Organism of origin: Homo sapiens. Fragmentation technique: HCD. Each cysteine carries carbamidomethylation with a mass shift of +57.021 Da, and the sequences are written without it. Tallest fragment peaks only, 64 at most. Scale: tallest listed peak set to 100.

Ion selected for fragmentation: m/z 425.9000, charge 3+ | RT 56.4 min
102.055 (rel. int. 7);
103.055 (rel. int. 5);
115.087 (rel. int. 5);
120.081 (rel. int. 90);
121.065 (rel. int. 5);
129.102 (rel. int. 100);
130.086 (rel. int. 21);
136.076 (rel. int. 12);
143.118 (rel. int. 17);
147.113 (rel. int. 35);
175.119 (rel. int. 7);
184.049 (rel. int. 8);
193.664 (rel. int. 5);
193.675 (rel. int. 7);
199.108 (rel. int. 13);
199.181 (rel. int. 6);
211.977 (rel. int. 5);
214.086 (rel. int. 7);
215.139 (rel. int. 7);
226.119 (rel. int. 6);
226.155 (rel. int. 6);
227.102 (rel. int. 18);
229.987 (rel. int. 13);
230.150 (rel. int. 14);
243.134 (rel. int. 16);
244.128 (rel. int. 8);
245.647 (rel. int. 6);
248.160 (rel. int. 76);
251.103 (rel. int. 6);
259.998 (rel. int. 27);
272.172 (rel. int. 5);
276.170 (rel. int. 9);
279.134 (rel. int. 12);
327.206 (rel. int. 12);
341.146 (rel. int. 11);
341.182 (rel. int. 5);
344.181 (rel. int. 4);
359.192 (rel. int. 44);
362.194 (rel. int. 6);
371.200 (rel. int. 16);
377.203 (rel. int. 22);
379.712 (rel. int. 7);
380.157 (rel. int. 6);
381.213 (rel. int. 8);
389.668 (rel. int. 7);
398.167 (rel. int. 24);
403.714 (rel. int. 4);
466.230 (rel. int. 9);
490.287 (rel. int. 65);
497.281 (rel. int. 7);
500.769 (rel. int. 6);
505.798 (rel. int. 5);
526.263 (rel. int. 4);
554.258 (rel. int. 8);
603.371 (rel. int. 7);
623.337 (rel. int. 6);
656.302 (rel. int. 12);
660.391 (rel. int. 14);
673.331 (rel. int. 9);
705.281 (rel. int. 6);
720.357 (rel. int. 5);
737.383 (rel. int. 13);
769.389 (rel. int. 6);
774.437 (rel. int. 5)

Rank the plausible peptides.
FKPENGLLETK (probable, 90%)

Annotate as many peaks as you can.
immonium E 102.055; immonium F 120.081; y1-H2O 129.102; y1-NH3 130.086; y1 147.113; int. PE-CO 199.108; int. LE-CO 215.139; int. KP 226.155; int. PE 227.102; y2-H2O 230.150; int. LE 243.134; y4^2 245.647; y2 248.160; b2 276.170; int. PEN 341.146; int. LET 344.181; y3-H2O 359.192; y3 377.203; int. PENG 398.167; y4 490.287; y9^2 500.769; y5 603.371; b6-NH3 656.302; y6 660.391; b6 673.331; b7-NH3 769.389; y7 774.437

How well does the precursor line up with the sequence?
Error in ppm: -7.0 (calculated m/z 425.9030).

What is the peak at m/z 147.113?
The peak at m/z 147.113 comes from y1, that is, the last residue (K), charge 1+.